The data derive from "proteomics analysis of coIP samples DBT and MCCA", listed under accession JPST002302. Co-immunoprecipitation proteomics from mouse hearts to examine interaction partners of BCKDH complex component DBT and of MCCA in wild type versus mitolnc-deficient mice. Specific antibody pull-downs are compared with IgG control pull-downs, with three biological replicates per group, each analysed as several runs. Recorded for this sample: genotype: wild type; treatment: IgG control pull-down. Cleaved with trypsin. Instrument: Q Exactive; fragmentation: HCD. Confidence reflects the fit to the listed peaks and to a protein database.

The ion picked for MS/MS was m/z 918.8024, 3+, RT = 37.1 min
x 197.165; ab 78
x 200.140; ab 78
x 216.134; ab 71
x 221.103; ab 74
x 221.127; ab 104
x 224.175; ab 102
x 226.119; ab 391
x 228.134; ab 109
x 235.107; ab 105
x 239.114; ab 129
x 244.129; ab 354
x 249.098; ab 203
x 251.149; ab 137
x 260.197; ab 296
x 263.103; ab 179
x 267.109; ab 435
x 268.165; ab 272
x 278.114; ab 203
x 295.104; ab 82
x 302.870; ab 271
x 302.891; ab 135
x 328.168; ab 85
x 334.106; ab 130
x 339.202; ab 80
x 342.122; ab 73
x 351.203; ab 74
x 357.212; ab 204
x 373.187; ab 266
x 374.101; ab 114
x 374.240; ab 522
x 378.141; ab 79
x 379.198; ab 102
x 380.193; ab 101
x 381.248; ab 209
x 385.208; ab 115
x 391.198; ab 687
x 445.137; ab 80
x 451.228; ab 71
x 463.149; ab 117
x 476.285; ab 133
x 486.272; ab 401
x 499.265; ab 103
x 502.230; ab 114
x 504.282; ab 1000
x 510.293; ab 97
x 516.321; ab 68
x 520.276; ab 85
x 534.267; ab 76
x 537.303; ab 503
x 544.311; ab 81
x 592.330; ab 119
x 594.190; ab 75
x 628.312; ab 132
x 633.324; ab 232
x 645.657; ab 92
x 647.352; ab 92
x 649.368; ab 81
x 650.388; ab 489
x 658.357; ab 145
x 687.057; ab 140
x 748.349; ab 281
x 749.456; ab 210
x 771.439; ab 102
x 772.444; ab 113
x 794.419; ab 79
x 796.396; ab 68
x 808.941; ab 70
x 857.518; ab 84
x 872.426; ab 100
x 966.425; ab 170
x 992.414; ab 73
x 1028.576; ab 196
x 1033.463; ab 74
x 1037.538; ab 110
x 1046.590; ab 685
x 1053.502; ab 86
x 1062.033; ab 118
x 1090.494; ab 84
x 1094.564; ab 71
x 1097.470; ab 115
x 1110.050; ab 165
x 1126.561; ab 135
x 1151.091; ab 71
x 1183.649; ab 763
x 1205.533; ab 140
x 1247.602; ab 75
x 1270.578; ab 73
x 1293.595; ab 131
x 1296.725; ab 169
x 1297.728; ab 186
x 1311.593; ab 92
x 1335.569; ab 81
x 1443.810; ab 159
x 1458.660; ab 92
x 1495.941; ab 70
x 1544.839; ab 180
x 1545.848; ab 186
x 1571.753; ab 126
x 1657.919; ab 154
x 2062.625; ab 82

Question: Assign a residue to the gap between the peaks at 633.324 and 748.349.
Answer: Measured gap 115.025 versus residue mass 115.027: a match to aspartate (D).

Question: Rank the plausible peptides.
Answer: FDKIEDM[+15.9949]AMLTFLHEPAVLYNLK
Assignment confidence: probable
Alternatives: nothing close

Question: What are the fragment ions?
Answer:
internal-NL-CO: 200.140
internal-NL: 228.134
a2: 235.107
internal-HE-CO: 239.114
b4-NH3++: 244.129
internal-HE-H2O: 249.098
internal-LH: 251.149
y2: 260.197
b2: 263.103
internal-HE: 267.109
internal-PAV: 268.165
internal-YN: 278.114
internal-DM[+15.9949]A: 334.106
y3-NH3: 357.212
b3-H2O: 373.187
y3: 374.240
internal-LHE: 380.193
internal-PAVL: 381.248
b3: 391.198
internal-EDM[+15.9949]A: 463.149
a4: 476.285
b4-H2O: 486.272
internal-TFLH: 499.265
b4: 504.282
y4-NH3: 520.276
y4: 537.303
internal-PAVLY: 544.311
y10++: 592.330
b5: 633.324
y5: 650.388
internal-PAVLYN: 658.357
b6: 748.349
y6: 749.456
b8: 966.425
y9-H2O: 1028.576
b9-CH4SO: 1033.463
y9: 1046.590
b9: 1097.470
y10: 1183.649
b11-CH4SO: 1247.602
b11-H2O: 1293.595
y11: 1296.725
y11 13C: 1297.728
b11: 1311.593
y12: 1443.810
b12: 1458.660
y13: 1544.839
y13 13C: 1545.848
b13: 1571.753
y14: 1657.919